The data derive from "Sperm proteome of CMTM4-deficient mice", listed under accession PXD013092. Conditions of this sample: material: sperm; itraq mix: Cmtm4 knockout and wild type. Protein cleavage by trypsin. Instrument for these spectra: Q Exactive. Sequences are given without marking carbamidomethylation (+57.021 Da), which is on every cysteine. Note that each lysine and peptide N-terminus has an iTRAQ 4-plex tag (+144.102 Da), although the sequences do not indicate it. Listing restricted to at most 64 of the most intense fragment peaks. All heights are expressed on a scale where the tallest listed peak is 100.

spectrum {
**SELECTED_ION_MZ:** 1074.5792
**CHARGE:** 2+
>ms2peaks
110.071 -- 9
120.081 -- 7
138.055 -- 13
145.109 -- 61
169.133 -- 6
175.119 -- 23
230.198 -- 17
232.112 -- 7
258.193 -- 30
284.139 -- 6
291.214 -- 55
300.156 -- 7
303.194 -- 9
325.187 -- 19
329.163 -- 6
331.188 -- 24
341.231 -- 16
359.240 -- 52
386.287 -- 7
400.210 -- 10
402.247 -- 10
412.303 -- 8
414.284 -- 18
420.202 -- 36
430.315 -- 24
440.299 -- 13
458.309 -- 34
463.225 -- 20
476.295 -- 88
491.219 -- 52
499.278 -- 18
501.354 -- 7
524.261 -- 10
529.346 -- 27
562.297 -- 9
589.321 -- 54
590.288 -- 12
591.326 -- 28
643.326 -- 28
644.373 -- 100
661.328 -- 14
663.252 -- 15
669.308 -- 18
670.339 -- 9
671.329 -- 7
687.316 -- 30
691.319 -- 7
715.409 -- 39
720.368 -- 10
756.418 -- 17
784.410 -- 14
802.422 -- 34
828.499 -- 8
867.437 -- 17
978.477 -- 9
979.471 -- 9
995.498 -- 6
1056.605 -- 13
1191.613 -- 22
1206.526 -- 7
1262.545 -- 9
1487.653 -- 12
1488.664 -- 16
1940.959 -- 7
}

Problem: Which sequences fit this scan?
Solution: LTVADALEPVQFEDGQK [high]

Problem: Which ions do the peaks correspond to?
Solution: 644.373 (b5), 476.295 (y3), 145.109 (tag ion), 291.214 (y1), 359.240 (b2), 715.409 (b6), 458.309 (b3), 258.193 (b1), 591.326 (y4), 529.346 (b4), 430.315 (a3), 1191.613 (y9), 325.187 (int PVQ), 230.198 (a1), 867.437 (y6), 341.231 (b2-H2O), 440.299 (b3-H2O), 720.368 (y5), 402.247 (y2-NH3), 978.477 (y7-NH3), 828.499 (b7), 120.081 (imm. F), 501.354 (a4), 300.156 (int DAL), 995.498 (y7)

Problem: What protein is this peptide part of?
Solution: cAMP-dependent protein kinase type I-alpha regulatory subunit (Prkar1a, Q9DBC7), residues 265 to 281.

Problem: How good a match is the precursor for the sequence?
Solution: Using the theoretical m/z of 1074.5750, one obtains an error of +3.9 ppm.

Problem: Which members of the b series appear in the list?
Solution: b1, b2, b3, b4, b5, b6 and b7.

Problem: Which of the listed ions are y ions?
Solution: y1, y3, y4, y5, y6, y7 and y9.